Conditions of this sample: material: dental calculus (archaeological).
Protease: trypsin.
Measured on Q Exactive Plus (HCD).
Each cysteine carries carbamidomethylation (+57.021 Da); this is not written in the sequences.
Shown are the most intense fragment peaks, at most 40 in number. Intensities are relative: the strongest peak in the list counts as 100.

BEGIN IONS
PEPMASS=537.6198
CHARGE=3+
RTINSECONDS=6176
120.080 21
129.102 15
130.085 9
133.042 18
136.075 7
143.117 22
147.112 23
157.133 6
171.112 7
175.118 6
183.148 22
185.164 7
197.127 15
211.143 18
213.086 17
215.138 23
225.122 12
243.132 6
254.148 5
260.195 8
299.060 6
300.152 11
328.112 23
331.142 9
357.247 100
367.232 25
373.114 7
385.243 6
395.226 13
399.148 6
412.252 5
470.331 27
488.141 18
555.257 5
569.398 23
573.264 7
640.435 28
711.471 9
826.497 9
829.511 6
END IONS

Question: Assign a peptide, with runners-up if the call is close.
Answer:
  ELGICPDDAAVIPIK	99%

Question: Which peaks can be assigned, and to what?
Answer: 129.10 (y1-H2O) | 130.09 (y1-NH3) | 133.04 (C(cam) immonium) | 143.12 (int(LG-CO)) | 147.11 (y1) | 171.11 (int(LG)) | 183.15 (int(IP-CO)) | 211.14 (int(IP)) | 213.09 (int(PD)) | 215.14 (a2) | 225.12 (b2-H2O) | 243.13 (b2) | 260.20 (y2) | 300.15 (b3) | 328.11 (int(PDD)) | 331.14 (int(GIC)) | 357.25 (y3) | 373.11 (int(CPD)) | 395.23 (b4-H2O) | 399.15 (int(PDDA)) | 470.33 (y4) | 488.14 (int(CPDD)) | 555.26 (b5-H2O) | 569.40 (y5) | 573.26 (b5) | 640.44 (y6) | 711.47 (y7) | 826.50 (y8)

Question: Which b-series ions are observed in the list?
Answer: b2, b3 and b5.

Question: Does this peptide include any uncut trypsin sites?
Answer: No missed cleavages.

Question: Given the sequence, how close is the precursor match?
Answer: The theoretical m/z is 537.6201, which gives an error of -0.6 ppm.

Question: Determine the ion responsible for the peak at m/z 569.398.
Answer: It is y5 at m/z 569.398: the last 5 residues (VIPIK), charge 1+.